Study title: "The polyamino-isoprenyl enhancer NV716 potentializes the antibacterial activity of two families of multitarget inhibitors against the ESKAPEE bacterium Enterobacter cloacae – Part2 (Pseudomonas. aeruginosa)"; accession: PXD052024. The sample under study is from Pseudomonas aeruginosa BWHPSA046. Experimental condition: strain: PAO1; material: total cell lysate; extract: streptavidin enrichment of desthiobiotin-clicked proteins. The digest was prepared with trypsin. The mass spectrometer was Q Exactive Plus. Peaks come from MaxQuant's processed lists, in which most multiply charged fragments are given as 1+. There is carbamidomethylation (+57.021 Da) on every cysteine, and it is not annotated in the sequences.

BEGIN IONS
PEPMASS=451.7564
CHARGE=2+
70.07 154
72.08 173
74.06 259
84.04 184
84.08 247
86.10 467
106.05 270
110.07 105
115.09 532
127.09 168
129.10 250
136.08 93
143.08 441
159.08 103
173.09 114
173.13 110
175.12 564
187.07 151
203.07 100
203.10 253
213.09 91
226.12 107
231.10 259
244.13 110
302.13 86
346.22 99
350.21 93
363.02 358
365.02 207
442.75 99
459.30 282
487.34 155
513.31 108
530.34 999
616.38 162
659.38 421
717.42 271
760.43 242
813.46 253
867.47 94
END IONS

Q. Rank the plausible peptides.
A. AATEALK[Carbamyl]R [high]

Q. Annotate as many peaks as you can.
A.
74.06: immonium T
84.04: immonium E-18
86.10: immonium L/I
115.09: a2
143.08: b2
173.09: int AT
175.12: y1
203.10: int TE-28
213.09: int TE-18
226.12: b3-18
231.10: int TE
244.13: b3
302.13: int ATE
346.22: y2
442.75: parent-18^2
459.30: y3
513.31: y4-17
530.34: y4
659.38: y5
760.43: y6
813.46: y7-18

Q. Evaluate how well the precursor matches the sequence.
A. The theoretical m/z is 451.7563, which gives an error of +0.1 ppm.